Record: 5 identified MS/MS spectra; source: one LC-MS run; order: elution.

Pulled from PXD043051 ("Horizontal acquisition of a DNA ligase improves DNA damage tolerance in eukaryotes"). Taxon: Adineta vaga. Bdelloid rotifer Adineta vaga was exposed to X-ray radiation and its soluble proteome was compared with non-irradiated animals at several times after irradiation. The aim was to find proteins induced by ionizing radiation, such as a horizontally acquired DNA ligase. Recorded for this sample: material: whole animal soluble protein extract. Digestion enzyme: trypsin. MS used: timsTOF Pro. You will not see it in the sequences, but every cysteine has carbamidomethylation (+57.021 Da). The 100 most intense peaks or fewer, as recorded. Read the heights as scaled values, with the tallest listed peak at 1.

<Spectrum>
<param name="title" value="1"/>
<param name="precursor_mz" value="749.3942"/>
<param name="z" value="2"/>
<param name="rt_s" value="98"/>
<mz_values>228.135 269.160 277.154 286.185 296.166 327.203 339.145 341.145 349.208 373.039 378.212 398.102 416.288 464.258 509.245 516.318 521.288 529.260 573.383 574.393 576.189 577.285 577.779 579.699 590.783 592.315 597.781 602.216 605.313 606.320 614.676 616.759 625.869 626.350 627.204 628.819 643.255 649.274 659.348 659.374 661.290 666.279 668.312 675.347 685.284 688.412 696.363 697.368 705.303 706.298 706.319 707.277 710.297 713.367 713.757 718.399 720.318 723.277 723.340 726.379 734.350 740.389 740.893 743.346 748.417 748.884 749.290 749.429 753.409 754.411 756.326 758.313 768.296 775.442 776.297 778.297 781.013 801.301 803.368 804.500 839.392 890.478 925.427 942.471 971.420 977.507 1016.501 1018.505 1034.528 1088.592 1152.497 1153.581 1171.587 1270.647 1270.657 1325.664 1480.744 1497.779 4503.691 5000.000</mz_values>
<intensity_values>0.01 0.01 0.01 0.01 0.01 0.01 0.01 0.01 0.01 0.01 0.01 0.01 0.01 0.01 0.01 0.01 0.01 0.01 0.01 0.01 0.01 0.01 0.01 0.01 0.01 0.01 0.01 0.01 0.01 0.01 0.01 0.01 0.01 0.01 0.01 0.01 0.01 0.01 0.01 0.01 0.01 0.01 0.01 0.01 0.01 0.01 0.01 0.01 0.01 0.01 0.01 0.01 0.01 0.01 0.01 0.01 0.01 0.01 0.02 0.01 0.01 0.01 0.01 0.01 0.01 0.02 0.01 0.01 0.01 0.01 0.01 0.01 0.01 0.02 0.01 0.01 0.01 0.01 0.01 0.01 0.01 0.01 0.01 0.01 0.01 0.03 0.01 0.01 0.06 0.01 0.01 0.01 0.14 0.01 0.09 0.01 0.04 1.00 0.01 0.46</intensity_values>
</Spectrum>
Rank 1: NIVHGSDSDKAAKR (0.90)
Interpreted peaks: 1497.78 (prec); 1171.59 (y11); 1270.66 (y12); 1034.53 (y10); 977.51 (y9); 775.44 (y7); 723.34 (b7); 521.29 (b5); 577.78 (y11-NH3++); 573.38 (y5); 890.48 (y8); 286.19 (y2-NH3); 327.20 (b3); 228.14 (b2); 706.32 (b7-NH3); 1153.58 (y11-H2O); 688.41 (y6); 740.39 (prec-H2O++)

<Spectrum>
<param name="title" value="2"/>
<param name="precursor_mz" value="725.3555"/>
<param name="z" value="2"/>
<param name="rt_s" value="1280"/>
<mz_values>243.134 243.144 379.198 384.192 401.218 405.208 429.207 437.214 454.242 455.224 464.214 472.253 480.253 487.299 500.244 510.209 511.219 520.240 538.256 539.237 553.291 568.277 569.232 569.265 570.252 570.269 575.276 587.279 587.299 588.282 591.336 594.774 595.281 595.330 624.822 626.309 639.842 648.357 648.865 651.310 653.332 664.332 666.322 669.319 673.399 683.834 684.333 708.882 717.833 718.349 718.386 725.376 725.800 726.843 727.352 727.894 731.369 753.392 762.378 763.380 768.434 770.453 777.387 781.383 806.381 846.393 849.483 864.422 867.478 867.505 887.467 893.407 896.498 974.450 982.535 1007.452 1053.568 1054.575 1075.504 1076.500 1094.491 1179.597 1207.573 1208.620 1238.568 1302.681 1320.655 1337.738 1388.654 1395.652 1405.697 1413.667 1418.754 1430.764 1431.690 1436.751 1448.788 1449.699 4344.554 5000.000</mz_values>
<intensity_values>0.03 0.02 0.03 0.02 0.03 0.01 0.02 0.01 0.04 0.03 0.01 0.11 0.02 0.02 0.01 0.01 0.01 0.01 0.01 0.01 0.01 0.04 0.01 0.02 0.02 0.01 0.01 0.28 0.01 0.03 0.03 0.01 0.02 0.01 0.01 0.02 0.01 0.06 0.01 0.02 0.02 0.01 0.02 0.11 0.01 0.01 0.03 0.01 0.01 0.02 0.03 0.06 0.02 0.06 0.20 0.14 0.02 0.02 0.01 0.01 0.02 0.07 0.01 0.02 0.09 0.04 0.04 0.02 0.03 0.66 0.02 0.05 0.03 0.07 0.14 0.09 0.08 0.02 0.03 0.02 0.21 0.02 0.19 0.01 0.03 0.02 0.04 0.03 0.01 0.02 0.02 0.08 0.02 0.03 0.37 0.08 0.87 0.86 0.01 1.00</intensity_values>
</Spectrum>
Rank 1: ELLSNSHTYTER (0.90)
Interpreted peaks: 1449.70 (prec); 1094.49 (y9); 1207.57 (y10); 669.32 (y5); 1007.45 (y8); 806.38 (y6); 893.41 (y7); 568.28 (y4); 1320.66 (y11); 243.13 (b2); 595.28 (y10-H2O++); 651.31 (y5-H2O); 626.31 (b6-H2O); 753.39 (a7); 781.38 (b7); 864.42 (b8-H2O); 405.21 (y3); 539.24 (y9-NH3++)

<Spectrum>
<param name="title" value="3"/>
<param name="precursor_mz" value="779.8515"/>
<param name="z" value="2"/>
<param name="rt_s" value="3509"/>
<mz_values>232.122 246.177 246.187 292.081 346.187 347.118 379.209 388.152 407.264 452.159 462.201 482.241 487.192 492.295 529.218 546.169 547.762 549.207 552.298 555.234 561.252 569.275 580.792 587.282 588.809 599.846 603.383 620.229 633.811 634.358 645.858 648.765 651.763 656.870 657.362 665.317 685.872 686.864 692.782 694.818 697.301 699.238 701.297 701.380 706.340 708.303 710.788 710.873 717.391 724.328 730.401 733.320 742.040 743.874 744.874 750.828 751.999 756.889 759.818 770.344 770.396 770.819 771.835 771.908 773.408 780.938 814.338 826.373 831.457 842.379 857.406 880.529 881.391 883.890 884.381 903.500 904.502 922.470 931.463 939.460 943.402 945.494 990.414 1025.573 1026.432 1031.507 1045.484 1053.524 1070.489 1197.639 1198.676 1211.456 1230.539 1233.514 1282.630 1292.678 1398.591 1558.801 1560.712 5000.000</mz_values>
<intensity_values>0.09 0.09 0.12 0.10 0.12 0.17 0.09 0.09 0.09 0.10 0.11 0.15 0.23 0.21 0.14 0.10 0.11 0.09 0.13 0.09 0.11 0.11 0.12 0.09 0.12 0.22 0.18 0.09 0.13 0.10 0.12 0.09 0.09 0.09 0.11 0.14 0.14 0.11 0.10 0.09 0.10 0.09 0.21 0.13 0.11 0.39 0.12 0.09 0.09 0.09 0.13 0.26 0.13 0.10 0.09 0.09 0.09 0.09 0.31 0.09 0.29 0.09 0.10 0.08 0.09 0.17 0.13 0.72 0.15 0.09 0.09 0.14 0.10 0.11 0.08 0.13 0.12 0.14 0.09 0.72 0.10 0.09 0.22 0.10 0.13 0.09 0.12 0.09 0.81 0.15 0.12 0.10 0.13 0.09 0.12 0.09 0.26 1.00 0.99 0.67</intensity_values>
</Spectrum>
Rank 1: AAWCMIEQCYVK (0.99)
Interpreted peaks: 1070.49 (y8); 939.46 (y7); 826.37 (y6); 733.32 (b6); 1398.59 (y10-H2O); 990.41 (b8); 1230.54 (y9); 569.28 (y4); 452.16 (internal QCY); 246.18 (y2); 620.23 (b5)

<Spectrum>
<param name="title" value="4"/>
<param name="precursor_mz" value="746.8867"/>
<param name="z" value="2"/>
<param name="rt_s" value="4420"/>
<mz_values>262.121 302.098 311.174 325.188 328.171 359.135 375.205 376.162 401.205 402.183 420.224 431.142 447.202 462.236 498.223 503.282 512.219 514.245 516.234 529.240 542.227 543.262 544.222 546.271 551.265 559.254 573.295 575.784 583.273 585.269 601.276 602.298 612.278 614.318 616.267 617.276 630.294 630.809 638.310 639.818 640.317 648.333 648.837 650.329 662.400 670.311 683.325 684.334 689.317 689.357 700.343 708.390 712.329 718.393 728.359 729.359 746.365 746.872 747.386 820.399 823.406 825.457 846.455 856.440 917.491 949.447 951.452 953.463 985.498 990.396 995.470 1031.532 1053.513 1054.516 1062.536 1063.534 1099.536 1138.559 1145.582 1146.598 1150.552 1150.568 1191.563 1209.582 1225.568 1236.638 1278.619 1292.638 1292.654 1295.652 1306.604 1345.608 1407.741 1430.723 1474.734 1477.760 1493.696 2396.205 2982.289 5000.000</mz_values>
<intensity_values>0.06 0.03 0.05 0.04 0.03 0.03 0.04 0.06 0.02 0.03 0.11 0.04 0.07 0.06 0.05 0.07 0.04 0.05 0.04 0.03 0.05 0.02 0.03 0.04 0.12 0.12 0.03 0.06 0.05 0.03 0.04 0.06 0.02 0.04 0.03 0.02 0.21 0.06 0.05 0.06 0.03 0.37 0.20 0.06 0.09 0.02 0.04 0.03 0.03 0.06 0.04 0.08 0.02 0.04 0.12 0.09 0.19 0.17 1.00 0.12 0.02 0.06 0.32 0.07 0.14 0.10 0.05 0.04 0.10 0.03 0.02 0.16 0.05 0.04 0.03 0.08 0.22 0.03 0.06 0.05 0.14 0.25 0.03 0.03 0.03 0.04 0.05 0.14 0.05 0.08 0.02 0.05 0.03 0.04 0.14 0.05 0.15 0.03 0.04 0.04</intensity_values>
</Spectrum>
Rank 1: SLFNNAVPVMWSK (0.98)
Interpreted peaks: 846.46 (y7); 630.29 (b6-NH3); 1031.53 (y9); 917.49 (y8); 1292.64 (y11); 551.27 (y4); 728.36 (b7-H2O); 559.25 (b5-NH3); 420.22 (y3); 729.36 (b7-H2O isotope); 447.20 (internal FNNA); 376.16 (internal FNN); 650.33 (y5); 462.24 (b4); 1145.58 (y10); 638.31 (y11-NH3++); 514.25 (internal PVMW); 375.21 (internal LFN); 601.28 (internal PVMWS); 328.17 (internal PVM); 573.30 (y10++)
Apparently also in the isolation window: DADELEMWINEK (2+), giving 302.10 (b3); 431.14 (b4); 503.28 (y4); 544.22 (b5); 689.36 (y5); 820.40 (y6); 949.45 (y7); 1062.54 (y8); 1306.60 (y10)

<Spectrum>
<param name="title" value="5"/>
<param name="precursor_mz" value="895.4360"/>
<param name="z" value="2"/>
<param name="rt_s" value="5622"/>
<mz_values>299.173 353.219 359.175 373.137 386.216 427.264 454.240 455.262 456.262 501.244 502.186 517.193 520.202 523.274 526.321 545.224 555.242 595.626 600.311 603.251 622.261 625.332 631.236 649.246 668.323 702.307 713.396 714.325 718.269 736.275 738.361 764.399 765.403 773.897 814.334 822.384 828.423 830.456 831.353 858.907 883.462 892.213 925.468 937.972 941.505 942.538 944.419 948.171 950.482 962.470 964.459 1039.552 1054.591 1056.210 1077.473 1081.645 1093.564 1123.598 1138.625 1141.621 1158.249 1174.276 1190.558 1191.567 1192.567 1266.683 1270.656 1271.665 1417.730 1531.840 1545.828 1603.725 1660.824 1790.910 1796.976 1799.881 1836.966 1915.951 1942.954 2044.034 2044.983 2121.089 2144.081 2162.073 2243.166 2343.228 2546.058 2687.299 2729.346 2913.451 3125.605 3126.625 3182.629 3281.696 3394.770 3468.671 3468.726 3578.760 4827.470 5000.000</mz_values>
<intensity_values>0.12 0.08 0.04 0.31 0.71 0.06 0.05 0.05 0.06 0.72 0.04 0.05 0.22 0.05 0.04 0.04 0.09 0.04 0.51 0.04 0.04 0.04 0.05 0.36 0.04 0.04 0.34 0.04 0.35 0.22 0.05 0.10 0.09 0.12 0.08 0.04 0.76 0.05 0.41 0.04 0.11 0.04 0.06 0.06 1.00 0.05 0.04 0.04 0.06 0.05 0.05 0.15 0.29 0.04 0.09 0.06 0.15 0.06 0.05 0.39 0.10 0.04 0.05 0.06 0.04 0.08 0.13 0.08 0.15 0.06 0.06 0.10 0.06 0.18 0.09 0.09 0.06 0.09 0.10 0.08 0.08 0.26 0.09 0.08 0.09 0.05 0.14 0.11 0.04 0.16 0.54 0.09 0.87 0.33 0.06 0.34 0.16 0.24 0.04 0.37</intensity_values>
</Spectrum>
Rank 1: DEQFESILDIVDPNR (0.99)
Interpreted peaks: 941.51 (y8); 828.42 (y7); 501.24 (y4); 386.22 (y3); 600.31 (y5); 831.35 (b7-H2O); 1141.62 (y10); 649.25 (b5); 718.27 (b6-H2O); 713.40 (y6); 373.14 (b3); 1054.59 (y9); 520.20 (b4); 736.28 (b6); 1417.73 (y12); 1270.66 (y11); 764.40 (y13-H2O++); 1077.47 (b9); 1271.67 (y11 isotope); 1123.60 (y10-H2O); 1191.57 (b10 isotope); 631.24 (b5-H2O); 1190.56 (b10); 1192.57 (b10 2nd isotope); 502.19 (b4-H2O)